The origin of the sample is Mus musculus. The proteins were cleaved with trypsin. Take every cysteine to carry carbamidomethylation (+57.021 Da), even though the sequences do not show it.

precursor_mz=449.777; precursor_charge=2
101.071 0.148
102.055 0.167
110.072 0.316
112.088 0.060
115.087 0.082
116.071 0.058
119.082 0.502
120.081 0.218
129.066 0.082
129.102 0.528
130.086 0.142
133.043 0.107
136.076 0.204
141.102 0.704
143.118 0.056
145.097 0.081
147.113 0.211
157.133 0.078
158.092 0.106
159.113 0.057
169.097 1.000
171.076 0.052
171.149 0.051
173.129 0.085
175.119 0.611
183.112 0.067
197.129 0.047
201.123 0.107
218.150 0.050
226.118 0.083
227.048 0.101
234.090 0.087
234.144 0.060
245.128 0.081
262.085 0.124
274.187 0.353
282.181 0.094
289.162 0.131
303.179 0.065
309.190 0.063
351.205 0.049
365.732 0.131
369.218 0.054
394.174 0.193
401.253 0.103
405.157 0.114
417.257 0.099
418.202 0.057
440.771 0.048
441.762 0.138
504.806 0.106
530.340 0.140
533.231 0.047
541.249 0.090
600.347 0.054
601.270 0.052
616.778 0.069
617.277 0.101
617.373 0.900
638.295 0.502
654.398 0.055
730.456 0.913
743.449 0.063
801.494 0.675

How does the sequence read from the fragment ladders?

Precursor m/z 449.777, charge 2+, neutral mass 897.539 Da.

Here is the y series, read from the C-terminus and starting from water plus a proton (19.018):
y1 175.119: +156.101 = R
y3 417.257: +242.138 = possibly E + L/I, or K + N
y4 530.340: +113.083 = L/I
y5 617.373: +87.033 = S
y6 730.456: +113.083 = L/I
y7 801.494: +71.038 = A
Whole peptide (MH+) minus the last y ion: 97.05 = P

b series, N-terminal residue first, counted from a proton (1.007):
b2 169.097: +168.090 = possibly A + P
b3 282.181: +113.084 = L/I

These singly charged ions give only part of the sequence: PALSL[gap 242.138]R. L is written for L/I.

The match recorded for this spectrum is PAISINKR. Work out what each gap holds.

NK accounts for the 242.138 gap (calc. 242.138).
Whole peptide: calculated 897.540 Da, measured 897.539.

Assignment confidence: near certain, 98%
Explained peaks: {"y1+": 175.119, "y3+": 417.257, "y4+": 530.340, "y5+": 617.373, "y5++": 309.190, "y6+": 730.456, "y6++": 365.732, "y7+": 801.494, "y7++": 401.253, "b2+": 169.097, "b3+": 282.181, "y1-NH3+": 158.092, "y5-NH3+": 600.347, "b4-H2O+": 351.205, "a2+": 141.102, "parent-H2O++": 440.771, "int. IS-CO": 173.129, "int. IS-H2O": 183.112, "int. IS": 201.123, "imm(R-NH3)": 112.088}